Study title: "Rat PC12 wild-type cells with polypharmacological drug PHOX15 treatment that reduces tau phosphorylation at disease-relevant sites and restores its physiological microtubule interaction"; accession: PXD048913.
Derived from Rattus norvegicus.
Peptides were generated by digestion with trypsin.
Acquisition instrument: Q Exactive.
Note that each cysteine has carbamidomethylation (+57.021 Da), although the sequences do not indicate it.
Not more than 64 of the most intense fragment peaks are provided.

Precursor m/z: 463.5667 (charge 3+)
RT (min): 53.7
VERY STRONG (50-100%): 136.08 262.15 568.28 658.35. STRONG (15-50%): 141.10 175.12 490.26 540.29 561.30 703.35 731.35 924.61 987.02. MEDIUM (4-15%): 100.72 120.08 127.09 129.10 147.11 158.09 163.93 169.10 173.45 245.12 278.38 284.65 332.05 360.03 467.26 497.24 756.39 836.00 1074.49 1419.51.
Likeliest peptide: GREPGAYPALDSR
ID confidence: near certain, 99%
Other candidates: none
PTMs: none
Calculated mass: 1387.6844 Da
Error: -4.4 ppm
Share of listed intensity explained: 71%
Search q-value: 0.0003
From protein: Secretogranin-1 (Chgb, O35314)
Species: Rattus norvegicus
Neutral mass: 1387.678 Da
Stretches of unproven order: G1-G5, L10-D11
Fragment annotation: y1 at 175.12; y2 at 262.15; y4 at 490.26; y5 at 561.30; y6 at 658.35; b5 at 497.24; b6 at 568.28; b6^2 at 284.65; b7 at 731.35; y1-NH3 at 158.09; y2-NH3 at 245.12; a6 at 540.29; a7 at 703.35; internal PA-CO at 141.10; internal PA at 169.10; Y immonium at 136.08